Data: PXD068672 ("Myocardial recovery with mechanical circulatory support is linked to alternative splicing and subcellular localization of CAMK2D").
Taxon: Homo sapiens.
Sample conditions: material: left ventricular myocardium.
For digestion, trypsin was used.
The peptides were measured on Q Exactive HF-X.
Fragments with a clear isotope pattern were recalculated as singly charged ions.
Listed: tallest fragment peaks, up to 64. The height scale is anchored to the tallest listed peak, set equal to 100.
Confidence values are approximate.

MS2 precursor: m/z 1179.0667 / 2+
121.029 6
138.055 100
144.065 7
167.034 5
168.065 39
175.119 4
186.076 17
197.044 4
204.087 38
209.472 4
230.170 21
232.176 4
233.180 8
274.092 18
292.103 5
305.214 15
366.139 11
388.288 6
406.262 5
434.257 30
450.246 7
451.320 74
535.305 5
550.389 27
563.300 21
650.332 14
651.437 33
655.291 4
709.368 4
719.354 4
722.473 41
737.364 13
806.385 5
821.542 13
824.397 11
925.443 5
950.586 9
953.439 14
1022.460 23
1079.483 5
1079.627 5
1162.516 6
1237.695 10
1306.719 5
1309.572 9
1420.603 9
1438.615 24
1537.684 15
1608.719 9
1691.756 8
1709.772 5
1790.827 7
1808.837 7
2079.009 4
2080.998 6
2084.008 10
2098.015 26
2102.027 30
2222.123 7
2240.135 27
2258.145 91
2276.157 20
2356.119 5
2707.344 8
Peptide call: [TMTpro]-EESSSES[Phospho]GTEEVATVK[TMTpro]
Match confidence: firm
Lower-ranked matches: none close
Mods: a TMTpro tag on the N-terminus, phosphorylation on S7 and a TMTpro tag on K16
Elemental formula: C82[13C]14H160N19[15N]4O42P
Calculated monoisotopic mass: 2356.1180 Da
Precursor mass error: +0.4 ppm
Cleavages seen: 14 of 15
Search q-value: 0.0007
From protein: Titin (TTN, Q8WZ42)
Position in protein: 4260-4275
Taxon: Homo sapiens
Peaks accounted for:
m/z 451.320: y1
m/z 550.389: y2
m/z 651.437: y3
m/z 722.473: y4
m/z 821.542: y5
m/z 950.586: y6
m/z 1079.627: y7
m/z 1237.695: y9
m/z 434.257: b1
m/z 563.300: b2
m/z 650.332: b3
m/z 737.364: b4
m/z 824.397: b5
m/z 953.439: b6
m/z 1306.719: y10-H3PO4
m/z 719.354: b4-H2O
m/z 806.385: b5-H2O
m/z 1022.460: b7-H3PO4
m/z 1079.483: b8-H3PO4
m/z 1309.572: b10-H3PO4
m/z 1438.615: b11-H3PO4
m/z 1537.684: b12-H3PO4
m/z 1608.719: b13-H3PO4
m/z 1709.772: b14-H3PO4
m/z 1808.837: b15-H3PO4
m/z 406.262: a1
m/z 535.305: a2
m/z 709.368: a4
m/z 925.443: a6
m/z 305.214: whole tag